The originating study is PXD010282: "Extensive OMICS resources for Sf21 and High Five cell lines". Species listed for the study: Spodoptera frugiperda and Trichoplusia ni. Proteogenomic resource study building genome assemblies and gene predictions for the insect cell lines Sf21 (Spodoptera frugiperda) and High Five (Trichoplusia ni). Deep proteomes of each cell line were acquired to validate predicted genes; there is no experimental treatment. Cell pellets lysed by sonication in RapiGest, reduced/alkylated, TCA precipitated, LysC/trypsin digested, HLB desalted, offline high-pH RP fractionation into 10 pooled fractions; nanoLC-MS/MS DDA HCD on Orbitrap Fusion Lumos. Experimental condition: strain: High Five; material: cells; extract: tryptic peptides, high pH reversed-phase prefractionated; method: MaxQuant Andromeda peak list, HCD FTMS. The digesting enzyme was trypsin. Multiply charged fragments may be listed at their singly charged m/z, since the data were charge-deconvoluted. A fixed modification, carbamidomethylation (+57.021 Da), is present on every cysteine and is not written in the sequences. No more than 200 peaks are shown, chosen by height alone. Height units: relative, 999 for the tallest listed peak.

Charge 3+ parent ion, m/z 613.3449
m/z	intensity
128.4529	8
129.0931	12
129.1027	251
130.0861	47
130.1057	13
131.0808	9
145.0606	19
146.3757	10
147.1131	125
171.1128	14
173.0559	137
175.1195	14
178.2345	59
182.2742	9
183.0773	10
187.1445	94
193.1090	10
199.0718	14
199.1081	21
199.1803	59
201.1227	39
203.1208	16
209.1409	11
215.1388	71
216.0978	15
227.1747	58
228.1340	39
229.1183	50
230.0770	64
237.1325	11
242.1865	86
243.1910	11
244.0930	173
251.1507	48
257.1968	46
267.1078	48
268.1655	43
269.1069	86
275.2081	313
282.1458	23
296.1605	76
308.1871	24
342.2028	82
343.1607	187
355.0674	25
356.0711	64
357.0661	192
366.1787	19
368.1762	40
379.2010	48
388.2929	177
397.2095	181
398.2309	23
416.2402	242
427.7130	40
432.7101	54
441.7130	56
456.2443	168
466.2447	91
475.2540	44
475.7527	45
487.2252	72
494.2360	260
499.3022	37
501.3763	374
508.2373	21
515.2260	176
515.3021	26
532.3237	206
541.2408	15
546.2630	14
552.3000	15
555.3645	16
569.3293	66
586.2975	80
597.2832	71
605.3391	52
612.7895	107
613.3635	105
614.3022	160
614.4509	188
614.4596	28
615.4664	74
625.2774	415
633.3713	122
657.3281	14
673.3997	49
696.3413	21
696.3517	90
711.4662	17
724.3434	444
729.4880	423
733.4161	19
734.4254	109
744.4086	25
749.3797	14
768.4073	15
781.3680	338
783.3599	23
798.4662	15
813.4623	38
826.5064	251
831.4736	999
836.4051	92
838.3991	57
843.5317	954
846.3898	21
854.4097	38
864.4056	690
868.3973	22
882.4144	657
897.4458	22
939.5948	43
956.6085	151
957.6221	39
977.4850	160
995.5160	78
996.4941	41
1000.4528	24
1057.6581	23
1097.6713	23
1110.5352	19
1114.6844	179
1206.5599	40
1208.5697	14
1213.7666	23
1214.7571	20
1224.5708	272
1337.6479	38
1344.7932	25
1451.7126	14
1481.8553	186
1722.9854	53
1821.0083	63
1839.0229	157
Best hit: DGALHMVGTLNDILIKK
Confidence: 99%
Alternative assignments: none found
Modified residues: none
Formula: C81H140N22O24S
Monoisotopic mass: 1837.0132 Da
Matched intensity: 64%
Bonds covered: 16 of 16
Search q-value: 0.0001
Precursor neutral mass: 1837.013 Da
Order not shown by the fragments: none
Fragment assignments: 843.53 = y7 | 864.41 = b9-H2O | 882.41 = b9 | 724.34 = b7 | 729.49 = y6 | 625.28 = b6 | 501.38 = y4 | 781.37 = b8 | 275.21 = y2 | 1224.57 = b12 | 494.24 = b5 | 826.51 = y7-NH3 | 129.10 = y1-H2O | 343.16 = int. LND | 1481.86 = y13 | 1114.68 = y10 | 388.29 = y3 | 244.09 = b3 | 456.24 = int. LNDI | 977.49 = b10-H2O | 956.61 = y8 | 173.06 = b2 | 147.11 = y1 | 187.14 = int. TL-CO | 466.24 = a5 | 696.35 = a7 | 242.19 = int. IK | 269.11 = int. HM | 342.20 = int. DIL | 597.28 = a6 | 215.14 = int. TL | 230.08 = int. ND | 199.18 = int. IL-CO | 227.17 = int. IL | 441.71 = b9++ | 432.71 = b9-H2O++ | 1722.99 = y16 | 229.12 = int. DI | 251.15 = int. LH | 130.09 = y1-NH3 | 257.20 = y2-H2O | 939.59 = y8-NH3 | 1206.56 = b12-H2O | 368.18 = int. HMV | 201.12 = int. DI-CO | 228.13 = int. LN | 1337.65 = b13 | 1344.79 = y12 | 1057.66 = y9 | 145.06 = a2 | 216.10 = a3 | 130.11 = y1-H2O isotope | 243.19 = int. IK isotope